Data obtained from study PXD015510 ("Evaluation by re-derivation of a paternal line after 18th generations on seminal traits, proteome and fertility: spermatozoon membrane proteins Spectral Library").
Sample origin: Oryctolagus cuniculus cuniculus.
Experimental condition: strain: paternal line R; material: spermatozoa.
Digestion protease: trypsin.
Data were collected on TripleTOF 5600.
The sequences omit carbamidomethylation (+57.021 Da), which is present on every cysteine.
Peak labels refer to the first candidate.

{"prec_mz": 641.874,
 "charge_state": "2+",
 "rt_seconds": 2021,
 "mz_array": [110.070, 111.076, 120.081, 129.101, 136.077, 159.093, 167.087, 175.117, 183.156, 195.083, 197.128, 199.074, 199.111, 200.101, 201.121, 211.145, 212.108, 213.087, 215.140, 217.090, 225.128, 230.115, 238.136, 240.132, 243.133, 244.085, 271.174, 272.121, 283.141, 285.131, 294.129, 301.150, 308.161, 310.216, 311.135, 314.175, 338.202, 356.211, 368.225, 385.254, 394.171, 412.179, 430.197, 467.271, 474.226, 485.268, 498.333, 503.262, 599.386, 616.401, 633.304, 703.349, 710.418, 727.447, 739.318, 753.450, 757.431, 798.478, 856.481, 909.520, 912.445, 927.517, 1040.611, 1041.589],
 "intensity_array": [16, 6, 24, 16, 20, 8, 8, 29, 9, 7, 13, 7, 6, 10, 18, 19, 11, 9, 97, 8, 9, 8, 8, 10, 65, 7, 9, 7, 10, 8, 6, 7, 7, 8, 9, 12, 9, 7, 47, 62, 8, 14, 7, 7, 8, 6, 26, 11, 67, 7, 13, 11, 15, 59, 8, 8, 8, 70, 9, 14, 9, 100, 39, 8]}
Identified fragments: y1 175.117 | AQ internal 200.101 | IP internal 211.145 | a2 215.140 | QT internal 230.115 | b2 243.133 | y2-NH3 271.174 | AQT-H2O internal 283.141 | AQT internal 301.150 | b3-H2O 338.202 | y3-NH3 368.225 | y3 385.254 | b4 485.268 | y4 498.333 | y5 599.386 | y6-NH3 710.418 | y6 727.447 | y7 798.478 | y8-H2O 909.520 | y8 927.517 | y9 1040.611
Best candidate: ELLEAQTIPLR (99%)
Share of listed intensity explained: 65%
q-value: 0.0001
Protein match: Adenylate kinase 7 (AK7, G1T1F6)
Neutral mass: 1281.733 Da
Order not shown by the fragments: E1-L2, P9-L10